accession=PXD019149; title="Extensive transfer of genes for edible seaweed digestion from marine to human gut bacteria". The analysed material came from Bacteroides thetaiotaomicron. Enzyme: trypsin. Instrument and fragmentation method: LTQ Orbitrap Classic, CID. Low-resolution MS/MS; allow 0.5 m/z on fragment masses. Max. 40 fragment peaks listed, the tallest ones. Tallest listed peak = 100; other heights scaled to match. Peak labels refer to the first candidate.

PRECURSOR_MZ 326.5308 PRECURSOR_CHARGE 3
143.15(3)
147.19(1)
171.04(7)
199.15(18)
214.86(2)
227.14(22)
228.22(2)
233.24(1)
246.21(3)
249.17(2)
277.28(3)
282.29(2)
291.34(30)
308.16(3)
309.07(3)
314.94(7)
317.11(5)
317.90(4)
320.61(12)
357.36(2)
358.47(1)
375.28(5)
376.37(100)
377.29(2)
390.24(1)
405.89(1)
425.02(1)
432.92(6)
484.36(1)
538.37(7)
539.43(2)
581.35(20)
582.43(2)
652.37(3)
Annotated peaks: y_5 = 581.35; y_5^2 = 291.34; y_6 = 652.37; y_7^2 = 376.37; y_8^2 = 432.92; b_2 = 227.14; b_3-18 = 308.16; b_4^2 or a_2 = 199.15; parent-18^3 = 320.61; y_5 iso1 = 582.43
Rank 1: IIVAPEHAK 0.99
PTMs: none
Formula: C45H76N12O12
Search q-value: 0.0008